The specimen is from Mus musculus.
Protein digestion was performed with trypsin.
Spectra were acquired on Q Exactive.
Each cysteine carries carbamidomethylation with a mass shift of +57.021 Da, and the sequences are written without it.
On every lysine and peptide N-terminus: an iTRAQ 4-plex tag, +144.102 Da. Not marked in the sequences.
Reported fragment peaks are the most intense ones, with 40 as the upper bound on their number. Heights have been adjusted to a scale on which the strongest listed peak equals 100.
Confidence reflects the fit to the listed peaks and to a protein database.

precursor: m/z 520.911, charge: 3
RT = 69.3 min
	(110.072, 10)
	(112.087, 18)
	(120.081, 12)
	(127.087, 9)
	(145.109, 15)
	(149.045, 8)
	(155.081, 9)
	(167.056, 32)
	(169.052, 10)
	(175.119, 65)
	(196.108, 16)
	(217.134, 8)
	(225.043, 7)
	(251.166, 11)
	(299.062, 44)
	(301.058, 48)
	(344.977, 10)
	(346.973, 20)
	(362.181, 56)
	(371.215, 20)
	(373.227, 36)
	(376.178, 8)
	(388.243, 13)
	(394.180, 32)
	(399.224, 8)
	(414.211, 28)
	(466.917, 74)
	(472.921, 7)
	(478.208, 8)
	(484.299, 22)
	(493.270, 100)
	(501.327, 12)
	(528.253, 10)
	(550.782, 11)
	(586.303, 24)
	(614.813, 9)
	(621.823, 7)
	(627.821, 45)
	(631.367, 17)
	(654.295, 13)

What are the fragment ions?
y1 +R: 175.119
y3 +GR: 388.243
y4 +L: 501.327
y4(2+): 251.166
y6(2+) +PF: 373.227
b3 +M[+15.9949]AD: 478.208
y3-NH3: 371.215
y4-NH3: 484.299
y5-NH3: 631.367
y10-H3PO4(2+): 493.270
y11-H3PO4(2+): 550.782
y12-H3PO4(2+): 586.303
b3-CH4SO: 414.211
b5-CH4SO: 528.253
immonium R-NH3: 112.087
immonium F: 120.081
tag ion: 145.109

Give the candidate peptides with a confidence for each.
* M[+15.9949]ADGGGS[+79.9663]PFLGRR (0.99)

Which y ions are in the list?
y1, y3, y4 and y6.

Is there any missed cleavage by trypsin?
1 skipped, after R12.

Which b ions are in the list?
b3.

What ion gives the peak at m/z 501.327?
The identity of the m/z 501.327 peak is y4: the last 4 residues (LGRR), charge 1+.